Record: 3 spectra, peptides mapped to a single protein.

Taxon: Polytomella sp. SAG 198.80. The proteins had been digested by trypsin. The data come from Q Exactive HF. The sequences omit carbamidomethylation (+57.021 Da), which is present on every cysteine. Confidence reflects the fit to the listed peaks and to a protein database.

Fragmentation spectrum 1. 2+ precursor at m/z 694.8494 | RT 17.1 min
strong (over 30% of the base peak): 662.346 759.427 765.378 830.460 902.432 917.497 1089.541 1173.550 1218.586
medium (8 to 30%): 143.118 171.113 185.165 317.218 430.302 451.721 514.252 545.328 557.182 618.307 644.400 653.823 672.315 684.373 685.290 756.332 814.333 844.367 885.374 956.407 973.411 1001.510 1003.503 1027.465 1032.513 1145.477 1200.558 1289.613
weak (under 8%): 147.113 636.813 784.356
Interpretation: VAEGDSADVDLAVK (prob. 0.99)
Labelled peaks: 143.118 a2, 147.113 y1, 171.113 b2, 317.218 y3, 430.302 y4, 545.328 y5, 644.400 y6, 759.427 y7, 830.460 y8, 844.367 b9, 917.497 y9, 1032.513 y10, 1089.541 y11, 1218.586 y12, 1289.613 y13
Apparently also in the isolation window: LVGDVHFEEAAAK/2 at m/z 693.36, with 618.307 y6, 765.378 y7, 902.432 y8, 1001.510 y9, 1173.550 y11

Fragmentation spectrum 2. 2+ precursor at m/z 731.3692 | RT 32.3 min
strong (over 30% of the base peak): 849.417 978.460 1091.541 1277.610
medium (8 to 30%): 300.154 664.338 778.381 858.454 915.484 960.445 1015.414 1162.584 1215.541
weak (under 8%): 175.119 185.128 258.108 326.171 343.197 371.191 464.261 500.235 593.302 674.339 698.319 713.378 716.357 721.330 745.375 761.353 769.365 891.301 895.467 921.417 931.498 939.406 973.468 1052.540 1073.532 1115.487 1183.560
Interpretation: LADALEANAEAFAR (prob. 0.99)
Labelled peaks: 175.119 y1, 185.128 b2, 258.108 int. ADA, 300.154 b3, 343.197 a4, 371.191 b4, 464.261 y4, 593.302 y5, 664.338 y6, 761.353 y7-NH3, 778.381 y7, 849.417 y8, 960.445 y9-H2O, 978.460 y9, 1073.532 y10-H2O, 1091.541 y10, 1162.584 y11, 1277.610 y12

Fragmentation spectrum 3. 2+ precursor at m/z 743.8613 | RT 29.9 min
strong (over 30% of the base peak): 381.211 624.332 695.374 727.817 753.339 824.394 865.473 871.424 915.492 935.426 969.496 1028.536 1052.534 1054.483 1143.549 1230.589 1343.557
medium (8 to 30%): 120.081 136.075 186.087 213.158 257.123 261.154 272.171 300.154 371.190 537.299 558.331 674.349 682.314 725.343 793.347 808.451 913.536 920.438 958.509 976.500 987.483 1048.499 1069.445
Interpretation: ANASDYGLASGVFSK (prob. 0.99)
Labelled peaks: 120.081 immonium F, 136.075 immonium Y, 186.087 b2, 257.123 b3, 381.211 y3, 537.299 y5, 624.332 y6, 695.374 y7, 808.451 y8, 865.473 y9, 1028.536 y10, 1230.589 y12

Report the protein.
Aldehyde dehydrogenase domain-containing protein (PPAR00522_LOCUS17301, A0A7S0VE95, Polytomella parva).

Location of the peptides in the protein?
VAEGDSADVDLAVK (105-118), LADALEANAEAFAR (144-157), ANASDYGLASGVFSK (472-486).

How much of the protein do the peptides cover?
covered=43; length=553 residues; coverage=8%